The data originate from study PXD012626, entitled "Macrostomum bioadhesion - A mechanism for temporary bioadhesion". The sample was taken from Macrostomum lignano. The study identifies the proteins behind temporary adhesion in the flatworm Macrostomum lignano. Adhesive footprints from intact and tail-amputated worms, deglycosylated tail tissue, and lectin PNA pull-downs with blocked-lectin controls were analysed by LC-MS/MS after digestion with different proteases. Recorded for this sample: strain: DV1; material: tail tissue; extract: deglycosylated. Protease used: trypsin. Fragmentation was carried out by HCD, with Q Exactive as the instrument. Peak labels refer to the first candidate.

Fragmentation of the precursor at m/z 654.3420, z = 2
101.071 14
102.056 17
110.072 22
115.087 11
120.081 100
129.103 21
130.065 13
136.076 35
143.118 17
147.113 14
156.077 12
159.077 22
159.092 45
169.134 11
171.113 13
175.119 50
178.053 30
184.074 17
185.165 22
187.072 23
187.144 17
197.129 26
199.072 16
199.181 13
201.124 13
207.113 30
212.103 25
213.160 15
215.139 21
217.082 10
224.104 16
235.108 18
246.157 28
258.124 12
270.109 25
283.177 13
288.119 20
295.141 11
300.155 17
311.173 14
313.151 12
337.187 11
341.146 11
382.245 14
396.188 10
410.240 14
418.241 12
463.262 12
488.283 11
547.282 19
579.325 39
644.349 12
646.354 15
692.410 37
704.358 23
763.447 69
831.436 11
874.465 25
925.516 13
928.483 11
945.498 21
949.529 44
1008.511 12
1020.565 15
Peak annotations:
  175.119 y1
  246.157 y2
  579.325 y5
  692.410 y6
  763.447 y7
  949.529 y8
  1020.565 y9
  217.082 b2
  288.119 b3
  199.072 b2-H2O
  270.109 b3-H2O
  341.146 b4-H2O
  102.056 a1
  136.076 imm Y
  159.092 imm W
Proposed peptides:
  ESAAWALGYIAR, 0.99
Mods: none
Calculated mass: 1306.6670 Da
Backbone bonds with an ion: 8 of 11
Measured neutral mass: 1306.669 Da